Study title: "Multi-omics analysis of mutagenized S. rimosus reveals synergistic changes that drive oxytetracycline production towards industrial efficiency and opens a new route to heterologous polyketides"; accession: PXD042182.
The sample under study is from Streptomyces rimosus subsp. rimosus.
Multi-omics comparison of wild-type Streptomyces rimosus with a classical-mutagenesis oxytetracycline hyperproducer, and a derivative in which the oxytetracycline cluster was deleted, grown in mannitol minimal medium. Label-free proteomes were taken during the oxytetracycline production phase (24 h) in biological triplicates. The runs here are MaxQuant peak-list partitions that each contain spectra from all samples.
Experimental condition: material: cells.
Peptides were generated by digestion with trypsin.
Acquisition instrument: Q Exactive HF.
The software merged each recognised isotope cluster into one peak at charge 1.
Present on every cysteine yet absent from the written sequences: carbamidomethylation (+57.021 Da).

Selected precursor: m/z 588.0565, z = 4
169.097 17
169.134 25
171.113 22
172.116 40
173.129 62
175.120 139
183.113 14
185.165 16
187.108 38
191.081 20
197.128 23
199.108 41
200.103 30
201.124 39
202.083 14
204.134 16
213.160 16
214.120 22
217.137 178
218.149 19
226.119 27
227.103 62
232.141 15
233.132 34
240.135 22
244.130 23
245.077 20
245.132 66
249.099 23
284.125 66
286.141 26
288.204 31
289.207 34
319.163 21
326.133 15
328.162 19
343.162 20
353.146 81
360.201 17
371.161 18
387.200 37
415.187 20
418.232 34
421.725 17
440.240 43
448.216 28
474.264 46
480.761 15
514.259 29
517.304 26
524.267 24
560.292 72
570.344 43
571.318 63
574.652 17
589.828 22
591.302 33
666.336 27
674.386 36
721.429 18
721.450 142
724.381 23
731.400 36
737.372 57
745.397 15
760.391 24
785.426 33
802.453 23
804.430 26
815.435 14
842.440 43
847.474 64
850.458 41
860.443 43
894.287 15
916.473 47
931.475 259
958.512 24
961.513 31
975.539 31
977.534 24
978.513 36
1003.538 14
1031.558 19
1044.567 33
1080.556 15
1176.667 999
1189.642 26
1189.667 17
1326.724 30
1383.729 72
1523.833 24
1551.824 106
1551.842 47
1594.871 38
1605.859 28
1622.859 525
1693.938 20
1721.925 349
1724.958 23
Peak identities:
187.11	y2
591.30	b5
1189.64	b11
1326.72	b12
1383.73	b13
1551.82	b15
1622.86	b16
1721.93	b17
574.65	b17+++
745.40	b23+++
169.10	y2-H2O
240.14	y3-H2O
737.37	y16-H2O++
1605.86	b16-NH3
1523.83	a15
1594.87	a16
1693.94	a17
226.12	internal GPA
284.13	internal PEG
371.16	internal PEGS
What it could be:
1) ERPAHPAVLFAHGPAAVPEGSAAP (90%)
Modifications: none
Molecular formula: C106H161N31O30
Theoretical neutral mass: 2348.2026 Da
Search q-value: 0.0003
Protein match: Sorbitol dehydrogenase (gutB1, A0ABY3ZH23)
Species: Streptomyces rimosus
Observed mass: 2348.197 Da
Order taken from the database: E1-H5, P6-A11, P14-A15, P18-A22